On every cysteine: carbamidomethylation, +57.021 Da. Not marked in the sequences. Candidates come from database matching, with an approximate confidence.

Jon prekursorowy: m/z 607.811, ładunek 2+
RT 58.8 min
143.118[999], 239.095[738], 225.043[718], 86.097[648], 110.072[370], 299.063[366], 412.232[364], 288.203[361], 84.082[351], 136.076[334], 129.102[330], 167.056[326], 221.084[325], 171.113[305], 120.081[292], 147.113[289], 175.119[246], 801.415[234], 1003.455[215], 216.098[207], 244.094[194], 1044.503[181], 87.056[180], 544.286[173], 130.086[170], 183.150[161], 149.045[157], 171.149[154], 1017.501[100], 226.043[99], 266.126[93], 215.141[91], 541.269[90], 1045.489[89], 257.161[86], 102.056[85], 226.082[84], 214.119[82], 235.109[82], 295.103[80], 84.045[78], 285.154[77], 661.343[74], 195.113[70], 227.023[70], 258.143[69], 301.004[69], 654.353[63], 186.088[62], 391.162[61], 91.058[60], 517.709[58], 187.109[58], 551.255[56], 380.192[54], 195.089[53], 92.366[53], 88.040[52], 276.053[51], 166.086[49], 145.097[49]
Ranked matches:
1. AVNEFLEHQK (confidence 0.99)
Modified residues: none; Backbone bonds with an ion: 7 of 9; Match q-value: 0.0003; Precursor neutral mass: 1213.607 Da; Order taken from the database: A1-V2, H8-Q9
Ion assignments: imm(E-H2O) 84.045; imm(K-NH3) 84.082; imm(L/I) 86.097; imm(N) 87.056; imm(E) 102.056; imm(H) 110.072; imm(F) 120.081; y1-H2O 129.102; y1-NH3 130.086; a2 143.118; y1 147.113; b2 171.113; a3 257.161; y2-NH3 258.143; b3 285.154; LEH internal 380.192; y3 412.232; y4 541.269; y5 654.353; y6 801.415; y8 1044.503

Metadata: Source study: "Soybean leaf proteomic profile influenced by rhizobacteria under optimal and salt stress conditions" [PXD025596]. This sample is of Glycine max origin. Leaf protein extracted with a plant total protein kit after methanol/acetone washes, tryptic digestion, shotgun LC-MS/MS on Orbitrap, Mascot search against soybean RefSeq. Recorded for this sample: material: leaf; setting: growth chamber, vermiculite; time: 28 days after planting. Enzyme used for proteolysis: trypsin. The instrument was Q Exactive HF.